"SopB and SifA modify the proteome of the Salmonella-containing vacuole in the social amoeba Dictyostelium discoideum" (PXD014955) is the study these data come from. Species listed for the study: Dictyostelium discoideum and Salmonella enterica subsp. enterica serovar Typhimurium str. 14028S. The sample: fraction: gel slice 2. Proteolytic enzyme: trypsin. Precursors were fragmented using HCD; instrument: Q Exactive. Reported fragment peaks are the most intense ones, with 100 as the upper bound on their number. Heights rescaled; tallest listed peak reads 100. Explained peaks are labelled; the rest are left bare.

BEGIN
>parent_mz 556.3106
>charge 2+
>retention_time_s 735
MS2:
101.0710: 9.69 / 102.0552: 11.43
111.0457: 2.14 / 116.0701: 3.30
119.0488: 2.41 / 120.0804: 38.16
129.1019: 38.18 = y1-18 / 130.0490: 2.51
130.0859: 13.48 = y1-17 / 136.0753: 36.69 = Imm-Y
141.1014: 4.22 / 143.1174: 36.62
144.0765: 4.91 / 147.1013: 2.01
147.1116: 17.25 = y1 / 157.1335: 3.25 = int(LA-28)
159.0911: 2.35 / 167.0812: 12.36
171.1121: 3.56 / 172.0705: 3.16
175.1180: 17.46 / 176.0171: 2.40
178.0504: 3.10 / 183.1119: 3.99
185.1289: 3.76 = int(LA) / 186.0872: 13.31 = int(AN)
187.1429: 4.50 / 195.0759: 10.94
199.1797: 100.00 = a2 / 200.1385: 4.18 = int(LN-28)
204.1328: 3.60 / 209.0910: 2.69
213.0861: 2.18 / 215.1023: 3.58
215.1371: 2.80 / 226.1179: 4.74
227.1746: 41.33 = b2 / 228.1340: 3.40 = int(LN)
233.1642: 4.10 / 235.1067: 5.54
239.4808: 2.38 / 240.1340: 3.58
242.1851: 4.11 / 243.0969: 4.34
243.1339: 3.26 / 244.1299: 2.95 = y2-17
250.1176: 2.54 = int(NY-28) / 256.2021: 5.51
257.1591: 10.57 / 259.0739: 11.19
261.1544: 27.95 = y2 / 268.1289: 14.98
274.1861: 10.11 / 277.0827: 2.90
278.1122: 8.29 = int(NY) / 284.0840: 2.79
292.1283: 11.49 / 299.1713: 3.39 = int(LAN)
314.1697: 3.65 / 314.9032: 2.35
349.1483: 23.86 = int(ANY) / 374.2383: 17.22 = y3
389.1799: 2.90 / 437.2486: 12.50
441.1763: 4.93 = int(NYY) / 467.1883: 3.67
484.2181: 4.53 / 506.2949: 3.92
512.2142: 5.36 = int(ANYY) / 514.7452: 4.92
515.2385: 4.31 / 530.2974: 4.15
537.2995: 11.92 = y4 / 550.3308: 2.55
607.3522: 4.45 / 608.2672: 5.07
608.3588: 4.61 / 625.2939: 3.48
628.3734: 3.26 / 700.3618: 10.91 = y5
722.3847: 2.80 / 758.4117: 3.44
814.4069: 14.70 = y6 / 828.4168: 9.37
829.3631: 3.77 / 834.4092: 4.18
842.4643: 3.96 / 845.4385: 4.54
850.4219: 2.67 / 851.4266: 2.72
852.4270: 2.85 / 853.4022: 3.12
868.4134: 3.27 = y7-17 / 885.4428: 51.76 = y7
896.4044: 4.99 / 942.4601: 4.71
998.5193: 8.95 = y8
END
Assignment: LLANYYLNK
ID confidence: confident
Chemical formula: C53H82N12O14 | Theoretical neutral mass: 1110.6073 Da | Mass error: -0.6 ppm | Explained intensity: 53% | Cleavages seen: 8 of 8 | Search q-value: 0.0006 | Protein match: WD40 repeat-containing protein (DDB_G0293070, Q54CB5) | Taxon: Dictyostelium discoideum | Stretches of unproven order: none